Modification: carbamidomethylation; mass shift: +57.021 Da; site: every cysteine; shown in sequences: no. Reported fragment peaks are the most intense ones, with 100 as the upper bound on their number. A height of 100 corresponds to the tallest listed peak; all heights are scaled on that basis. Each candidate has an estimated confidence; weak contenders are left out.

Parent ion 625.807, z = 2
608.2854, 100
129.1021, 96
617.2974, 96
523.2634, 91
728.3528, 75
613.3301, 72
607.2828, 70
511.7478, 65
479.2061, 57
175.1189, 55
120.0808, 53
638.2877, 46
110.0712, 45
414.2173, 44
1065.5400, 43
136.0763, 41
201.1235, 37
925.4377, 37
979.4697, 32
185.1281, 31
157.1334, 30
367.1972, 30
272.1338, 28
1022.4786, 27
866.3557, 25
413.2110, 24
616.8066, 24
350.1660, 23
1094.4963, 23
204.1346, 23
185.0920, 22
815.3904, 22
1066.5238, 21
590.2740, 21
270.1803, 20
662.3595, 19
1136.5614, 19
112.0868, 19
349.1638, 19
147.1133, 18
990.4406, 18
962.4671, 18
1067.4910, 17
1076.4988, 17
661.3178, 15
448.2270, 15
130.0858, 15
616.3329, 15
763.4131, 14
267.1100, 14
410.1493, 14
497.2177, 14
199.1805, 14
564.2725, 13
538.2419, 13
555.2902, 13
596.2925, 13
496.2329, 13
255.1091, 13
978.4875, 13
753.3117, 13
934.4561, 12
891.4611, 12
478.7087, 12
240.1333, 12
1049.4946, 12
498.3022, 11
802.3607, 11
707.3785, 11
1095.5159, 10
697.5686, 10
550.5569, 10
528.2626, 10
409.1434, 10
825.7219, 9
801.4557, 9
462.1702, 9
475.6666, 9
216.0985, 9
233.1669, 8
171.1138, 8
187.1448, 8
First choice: RDLIDN[Deamidated]SFNR (99%)
Molecular formula: C52H83N17O19; Source protein: pre-rRNA 2'-O-ribose RNA methyltransferase FTSJ3 (FTSJ3, Q8IY81); Residues: 682-691; Taxon: Homo sapiens; Observed mass: 1249.599 Da; Stretches of unproven order: none
Fragment annotation:
112.0868,imm R-NH3
120.0808,imm F
175.1189,y1+
255.1091,b2-NH3+
272.1338,b2+
498.3022,b4+
523.2634,y4+
596.2925,b5-NH3+
613.3301,b5+
616.8066,parent-H2O++
617.2974,parent-NH3++
638.2877,y5+
728.3528,b6+
753.3117,y6+
815.3904,b7+
934.4561,a8+
962.4671,b8+
979.4697,y8+
1076.4988,b9+
1094.4963,y9+

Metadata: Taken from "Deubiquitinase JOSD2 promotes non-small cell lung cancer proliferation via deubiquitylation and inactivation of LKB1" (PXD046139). Sampled organism(s): Homo sapiens. Recorded for this sample: material: cell lysate affinity pull-down. The proteins underwent trypsin digestion. The mass spectrometer used was Q Exactive Plus, with HCD as the fragmentation method.